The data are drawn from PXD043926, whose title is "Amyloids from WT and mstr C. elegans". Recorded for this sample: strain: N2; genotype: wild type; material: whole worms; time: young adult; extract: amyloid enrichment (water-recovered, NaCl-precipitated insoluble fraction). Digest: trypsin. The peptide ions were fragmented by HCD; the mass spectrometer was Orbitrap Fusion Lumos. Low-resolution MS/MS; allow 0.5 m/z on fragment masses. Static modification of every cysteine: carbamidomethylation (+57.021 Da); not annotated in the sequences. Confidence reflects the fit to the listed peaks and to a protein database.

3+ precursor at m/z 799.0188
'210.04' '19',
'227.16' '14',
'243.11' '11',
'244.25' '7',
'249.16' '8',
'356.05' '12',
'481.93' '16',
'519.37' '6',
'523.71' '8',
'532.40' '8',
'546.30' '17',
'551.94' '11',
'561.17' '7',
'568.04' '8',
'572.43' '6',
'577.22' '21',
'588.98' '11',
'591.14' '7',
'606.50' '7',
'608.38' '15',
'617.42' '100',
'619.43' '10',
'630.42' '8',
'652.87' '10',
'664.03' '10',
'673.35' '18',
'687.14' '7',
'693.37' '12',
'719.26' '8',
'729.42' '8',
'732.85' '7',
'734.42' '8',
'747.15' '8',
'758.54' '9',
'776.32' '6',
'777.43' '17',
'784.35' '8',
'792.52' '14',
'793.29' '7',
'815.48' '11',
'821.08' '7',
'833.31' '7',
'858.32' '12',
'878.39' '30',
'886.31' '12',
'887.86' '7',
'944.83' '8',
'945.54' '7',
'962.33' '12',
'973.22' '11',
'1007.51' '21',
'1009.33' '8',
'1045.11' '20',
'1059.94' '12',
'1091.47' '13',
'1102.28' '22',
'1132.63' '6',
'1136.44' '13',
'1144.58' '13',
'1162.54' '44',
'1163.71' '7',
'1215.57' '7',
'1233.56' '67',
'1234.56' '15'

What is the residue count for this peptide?
Residues: 23.

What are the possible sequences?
{"LYKDAGAGGEEAPEEGSDDKDEL": "almost certain, 99%"}

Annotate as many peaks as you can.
{"y11++": 617.42, "y11+": 1233.56, "b12+": 1162.54, "y8+": 878.39, "y9+": 1007.51, "b11++": 546.30, "b10++": 481.93, "y11+ iso1": 1234.56, "y11-H2O++": 608.38, "y10+": 1136.44, "b11+": 1091.47, "b10+": 962.33, "y21++": 1059.94, "y2-H2O+": 243.11, "b9-H2O+": 815.48, "y12++": 652.87, "y5+": 619.43, "b7+": 719.26, "b13++ or b6-H2O+": 630.42, "y6+": 734.42, "a2+": 249.16, "b12+ iso1": 1163.71, "b9+": 833.31, "y11-H2O+": 1215.57, "b8+": 776.32}

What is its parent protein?
Heat shock 70 kDa protein C (hsp-3, P27420), residues 639 to 661.

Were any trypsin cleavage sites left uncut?
2 altogether: after K3 and K20.

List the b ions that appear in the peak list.
b7, b8, b9, b10, b11 and b12.

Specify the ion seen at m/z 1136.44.
At m/z 1136.44 the ion is y10+, which denotes the last 10 residues (EEGSDDKDEL), charge 1+.